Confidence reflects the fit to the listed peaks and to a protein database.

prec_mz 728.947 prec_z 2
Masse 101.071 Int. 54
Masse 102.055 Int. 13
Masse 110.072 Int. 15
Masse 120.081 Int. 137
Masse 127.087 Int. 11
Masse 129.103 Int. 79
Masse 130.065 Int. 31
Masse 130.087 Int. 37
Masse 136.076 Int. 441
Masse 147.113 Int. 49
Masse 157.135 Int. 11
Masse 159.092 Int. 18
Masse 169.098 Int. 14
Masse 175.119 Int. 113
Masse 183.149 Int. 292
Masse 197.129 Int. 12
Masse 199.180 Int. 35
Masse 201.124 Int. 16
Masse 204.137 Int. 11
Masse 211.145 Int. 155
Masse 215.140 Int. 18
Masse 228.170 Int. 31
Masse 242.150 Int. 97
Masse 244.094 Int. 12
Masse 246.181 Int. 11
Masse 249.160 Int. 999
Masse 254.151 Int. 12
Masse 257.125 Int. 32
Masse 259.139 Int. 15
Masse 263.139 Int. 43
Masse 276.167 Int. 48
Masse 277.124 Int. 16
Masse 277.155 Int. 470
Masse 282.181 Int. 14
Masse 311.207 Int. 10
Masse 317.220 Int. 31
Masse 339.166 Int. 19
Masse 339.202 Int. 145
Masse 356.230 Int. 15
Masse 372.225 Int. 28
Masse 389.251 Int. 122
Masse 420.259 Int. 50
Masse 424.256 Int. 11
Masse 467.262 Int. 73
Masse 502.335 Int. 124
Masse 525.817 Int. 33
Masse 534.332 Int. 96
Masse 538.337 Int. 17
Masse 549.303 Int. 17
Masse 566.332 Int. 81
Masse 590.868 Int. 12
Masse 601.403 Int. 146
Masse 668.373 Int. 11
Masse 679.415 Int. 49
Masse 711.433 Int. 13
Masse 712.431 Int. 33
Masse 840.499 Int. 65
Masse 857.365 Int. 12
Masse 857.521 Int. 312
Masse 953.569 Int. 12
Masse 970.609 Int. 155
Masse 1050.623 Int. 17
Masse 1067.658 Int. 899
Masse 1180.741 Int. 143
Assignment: YILPLQQVILTR
Confidence in the match: 0.99
Competing matches: none
Mods: none | Chemical formula: C69H117N17O17 | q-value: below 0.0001 | Protein match: Eukaryotic translation initiation factor 3 subunit A (eif3a, Q7RWT1) | Location: 445-456 | Species: Neurospora crassa | Order taken from the database: Y1-I2
Matched peaks:
101.071	Q immonium
136.076	Y immonium
175.119	y1
183.149	LP-CO internal
197.129	LT-H2O internal
211.145	LP internal
215.140	LT internal
242.150	LQ internal
249.160	a2
257.125	QQ internal
276.167	y2
277.155	b2
339.202	PLQ internal
356.230	y6-H2O^2
372.225	b3-H2O
389.251	y3
420.259	y7-H2O^2
467.262	PLQQ internal
502.335	y4
525.817	y9-NH3^2
534.332	y9^2
566.332	PLQQV internal
601.403	y5
679.415	PLQQVI internal
712.431	y6-NH3
840.499	y7-NH3
857.521	y7
970.609	y8
1067.658	y9
1180.741	y10

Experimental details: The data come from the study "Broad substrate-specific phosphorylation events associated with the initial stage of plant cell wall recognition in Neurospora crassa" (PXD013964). The sample was taken from Neurospora crassa. Proteins were digested with trypsin. Mass spectrometer: Q Exactive.